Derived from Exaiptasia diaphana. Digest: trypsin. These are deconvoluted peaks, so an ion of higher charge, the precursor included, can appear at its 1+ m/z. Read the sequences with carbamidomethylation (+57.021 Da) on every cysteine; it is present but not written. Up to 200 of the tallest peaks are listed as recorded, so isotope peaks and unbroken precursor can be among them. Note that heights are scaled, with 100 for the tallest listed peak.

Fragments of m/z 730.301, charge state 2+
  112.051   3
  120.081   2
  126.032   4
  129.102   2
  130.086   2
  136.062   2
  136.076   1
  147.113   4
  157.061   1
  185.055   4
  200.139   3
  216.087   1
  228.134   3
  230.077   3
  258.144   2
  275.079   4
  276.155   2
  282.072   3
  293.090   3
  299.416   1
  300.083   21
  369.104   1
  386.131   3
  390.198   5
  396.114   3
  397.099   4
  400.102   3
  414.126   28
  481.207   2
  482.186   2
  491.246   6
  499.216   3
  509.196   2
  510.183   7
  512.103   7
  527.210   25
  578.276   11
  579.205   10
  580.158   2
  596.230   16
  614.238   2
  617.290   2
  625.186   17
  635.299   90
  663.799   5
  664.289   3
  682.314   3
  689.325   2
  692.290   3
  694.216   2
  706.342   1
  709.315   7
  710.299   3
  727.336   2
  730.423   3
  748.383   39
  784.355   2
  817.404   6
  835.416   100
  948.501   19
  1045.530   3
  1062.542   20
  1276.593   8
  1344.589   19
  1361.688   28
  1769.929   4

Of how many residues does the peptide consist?
Its length is 13 residues.

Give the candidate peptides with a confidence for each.
S(+79.97)DDNLSIGSTNEK (0.99)

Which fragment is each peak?
* 147.11 = y1
* 276.16 = y2
* 390.20 = y3
* 491.25 = y4
* 578.28 = y5
* 635.30 = y6
* 748.38 = y7
* 835.42 = y8
* 948.50 = y9
* 1062.54 = y10
* 512.10 = b4
* 625.19 = b5
* 129.10 = y1-18
* 130.09 = y1-17
* 258.14 = y2-18
* 617.29 = y6-18
* 817.40 = y8-18
* 185.06 = b2-98
* 300.08 = b3-98
* 414.13 = b4-98
* 527.21 = b5-98
* 614.24 = b6-98
* 200.14 = NL-28 internal
* 228.13 = NL internal
* 230.08 = DN internal

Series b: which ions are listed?
b4 and b5.